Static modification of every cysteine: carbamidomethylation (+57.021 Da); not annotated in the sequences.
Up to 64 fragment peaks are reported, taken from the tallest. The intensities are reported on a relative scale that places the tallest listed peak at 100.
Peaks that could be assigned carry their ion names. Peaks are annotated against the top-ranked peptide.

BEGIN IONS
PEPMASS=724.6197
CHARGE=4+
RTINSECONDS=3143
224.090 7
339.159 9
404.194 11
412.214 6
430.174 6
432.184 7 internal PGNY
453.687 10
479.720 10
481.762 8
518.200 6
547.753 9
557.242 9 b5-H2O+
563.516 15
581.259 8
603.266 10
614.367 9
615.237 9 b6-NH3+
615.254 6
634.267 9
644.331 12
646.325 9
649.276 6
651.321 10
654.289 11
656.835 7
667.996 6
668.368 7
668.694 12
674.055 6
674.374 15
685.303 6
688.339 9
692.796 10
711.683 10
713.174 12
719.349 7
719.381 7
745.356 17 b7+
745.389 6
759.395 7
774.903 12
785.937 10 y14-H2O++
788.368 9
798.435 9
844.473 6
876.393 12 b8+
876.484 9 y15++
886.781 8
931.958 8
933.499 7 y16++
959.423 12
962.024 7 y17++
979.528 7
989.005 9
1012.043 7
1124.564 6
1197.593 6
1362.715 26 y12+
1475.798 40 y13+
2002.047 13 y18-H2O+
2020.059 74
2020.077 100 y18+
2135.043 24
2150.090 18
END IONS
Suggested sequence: EINMSGIMPGNYIISVETQTQTVNKK, probability 90%
Chemical formula: C124H207N33O42S2; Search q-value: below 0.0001; Protein: T9SS C-terminal target domain-containing protein (D1632_17680, A0A3M7L6A9); Residues: 251-276

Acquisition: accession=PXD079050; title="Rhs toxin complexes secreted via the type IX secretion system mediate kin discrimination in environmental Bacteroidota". Taxon: Chryseobacterium nematophagum. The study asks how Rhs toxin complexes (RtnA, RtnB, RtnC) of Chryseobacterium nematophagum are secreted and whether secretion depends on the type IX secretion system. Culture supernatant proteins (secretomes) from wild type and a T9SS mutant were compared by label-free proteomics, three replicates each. Sample details: material: culture supernatant (secreted proteins); genotype: wild type; time: overnight culture; extract: TCA precipitation. The digesting enzyme was trypsin. Acquisition instrument: timsTOF HT.